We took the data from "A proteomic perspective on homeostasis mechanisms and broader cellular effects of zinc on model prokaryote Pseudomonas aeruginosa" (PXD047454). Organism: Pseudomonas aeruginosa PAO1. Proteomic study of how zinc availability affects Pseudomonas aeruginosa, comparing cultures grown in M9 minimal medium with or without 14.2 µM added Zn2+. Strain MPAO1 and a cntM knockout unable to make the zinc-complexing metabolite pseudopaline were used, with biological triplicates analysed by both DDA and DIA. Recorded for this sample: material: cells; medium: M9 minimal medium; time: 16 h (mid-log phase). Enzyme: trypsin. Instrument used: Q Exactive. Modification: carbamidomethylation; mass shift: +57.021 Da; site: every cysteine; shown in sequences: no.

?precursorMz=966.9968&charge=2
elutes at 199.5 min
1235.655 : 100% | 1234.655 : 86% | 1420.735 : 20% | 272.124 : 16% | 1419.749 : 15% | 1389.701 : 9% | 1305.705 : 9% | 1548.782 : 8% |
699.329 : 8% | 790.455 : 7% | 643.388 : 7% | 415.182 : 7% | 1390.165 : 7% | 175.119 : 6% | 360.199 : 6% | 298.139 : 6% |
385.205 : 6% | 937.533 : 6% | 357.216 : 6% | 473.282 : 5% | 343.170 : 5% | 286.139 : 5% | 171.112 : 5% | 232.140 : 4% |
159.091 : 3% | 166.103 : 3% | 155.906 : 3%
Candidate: VDGLENAPEAFFGLLQGR
Confidence: 99%
Elemental formula: C87H133N23O27
Theoretical neutral mass: 1931.9741 Da
Precursor mass error: +2.5 ppm
Protein match: Enoyl reductase (ER) domain-containing protein (PA2197, Q9I1S0)
Position in protein: 315-332
Taxon: Pseudomonas aeruginosa
Precursor neutral mass: 1931.979 Da
What each peak is:
1235.655 : 100% (y11 isotope) | 1234.655 : 86% (y11) | 1420.735 : 20% (unknown) | 272.124 : 16% (b3) | 1419.749 : 15% (unknown) | 1389.701 : 9% (unknown) | 1305.705 : 9% (y12) | 1548.782 : 8% (y14) |
699.329 : 8% (b7) | 790.455 : 7% (y7) | 643.388 : 7% (y6) | 415.182 : 7% (int(DGLE)) | 1390.165 : 7% (unknown) | 175.119 : 6% (y1) | 360.199 : 6% (y3) | 298.139 : 6% (int(APE)) |
385.205 : 6% (b4) | 937.533 : 6% (unknown) | 357.216 : 6% (a4) | 473.282 : 5% (y4) | 343.170 : 5% (y3-NH3) | 286.139 : 5% (int(DGL)) | 171.112 : 5% (int(GL)) | 232.140 : 4% (y2) |
159.091 : 3% (unknown) | 166.103 : 3% (unknown) | 155.906 : 3% (unknown)